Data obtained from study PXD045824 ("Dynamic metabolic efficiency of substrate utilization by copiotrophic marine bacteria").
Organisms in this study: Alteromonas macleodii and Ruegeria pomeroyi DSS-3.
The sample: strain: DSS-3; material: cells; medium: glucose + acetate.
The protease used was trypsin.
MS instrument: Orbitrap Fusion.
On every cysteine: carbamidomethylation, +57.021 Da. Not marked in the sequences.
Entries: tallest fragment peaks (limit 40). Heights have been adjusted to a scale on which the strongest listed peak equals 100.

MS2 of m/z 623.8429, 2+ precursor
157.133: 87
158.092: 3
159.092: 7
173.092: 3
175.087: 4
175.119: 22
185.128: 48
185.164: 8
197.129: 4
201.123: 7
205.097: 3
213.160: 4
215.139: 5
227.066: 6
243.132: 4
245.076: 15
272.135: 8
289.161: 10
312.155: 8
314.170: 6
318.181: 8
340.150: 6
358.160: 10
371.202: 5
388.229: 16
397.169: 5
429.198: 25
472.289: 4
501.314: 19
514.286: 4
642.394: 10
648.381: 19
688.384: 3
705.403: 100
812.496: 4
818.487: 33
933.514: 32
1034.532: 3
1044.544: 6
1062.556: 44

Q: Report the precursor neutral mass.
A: 1245.671 Da, i.e. (m/z − 1.00728) × 2.

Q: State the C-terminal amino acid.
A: Residue: arginine (R).

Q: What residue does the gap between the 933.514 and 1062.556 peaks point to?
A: Subtraction gives 129.042, which matches the residue mass of glutamate (E) (129.043).

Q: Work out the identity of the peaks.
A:
y1 +R: 175.119
y2 +N: 289.161
y3 +V: 388.229
y4 +I: 501.314
y5 +F: 648.381
y6 +G: 705.403
y7 +I: 818.487
y8 +D: 933.514
y9 +E: 1062.556
b2 +AI: 185.128
b3 +E: 314.170
b4 +D: 429.198
y1-17: 158.092
y2-17: 272.135
y3-17: 371.202
y9-18: 1044.544
a2: 157.133
int IV-28: 185.164
int GF: 205.097
int IV: 213.160
int IE-28: 215.139
int ED-18: 227.066
int IE: 243.132
int ED: 245.076
int IGF: 318.181
int IED-18: 340.150
int IED: 358.160

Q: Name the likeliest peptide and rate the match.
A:
- AIEDIGFIVNR: secure

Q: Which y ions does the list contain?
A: y1, y2, y3, y4, y5, y6, y7, y8 and y9.